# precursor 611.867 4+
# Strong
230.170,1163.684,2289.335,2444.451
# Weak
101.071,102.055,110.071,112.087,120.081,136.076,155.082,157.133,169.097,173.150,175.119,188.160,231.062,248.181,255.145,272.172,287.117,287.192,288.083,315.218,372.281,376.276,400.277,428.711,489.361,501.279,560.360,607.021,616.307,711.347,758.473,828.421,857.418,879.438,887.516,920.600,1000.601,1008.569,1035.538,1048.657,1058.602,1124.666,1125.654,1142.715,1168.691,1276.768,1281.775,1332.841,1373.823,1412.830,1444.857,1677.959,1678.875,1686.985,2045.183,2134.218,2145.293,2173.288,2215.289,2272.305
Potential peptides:
* (tmt)-GIYK(tmt)QDLPALEEK(tmt)PR, 99%
Calculated mass: 2443.4407 Da
Explained intensity: 64%
Precursor neutral mass: 2443.439 Da
Peptide ends: one end was not made by the enzyme
Matched peaks: 101.071: imm. Q; 102.055: imm. E; 112.087: imm. R-NH3; 136.076: imm. Y; 175.119: y_1; 230.170: intact tag; 255.145: y_2-NH3; 272.172: y_2; 287.192: b_1; 315.218: y_3++; 372.281: a_2; 400.277: b_2; 758.473: y_4; 887.516: y_5; 920.600: b_4; 1000.601: y_6; 1048.657: b_5; 1163.684: b_6; 1168.691: y_8; 1276.768: b_7; 1281.775: y_9; 1373.823: b_8; 1444.857: b_9; 1686.985: b_11; 2045.183: y_13; 2145.293: a_13; 2173.288: b_13; 2444.451: precursor

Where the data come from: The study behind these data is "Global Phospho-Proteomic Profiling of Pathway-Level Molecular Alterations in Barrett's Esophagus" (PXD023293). Sample species: Homo sapiens. Cleaved with trypsin. These spectra were measured on Q Exactive HF-X. Where isotope peaks gave a fragment's charge, it was converted to its singly charged m/z.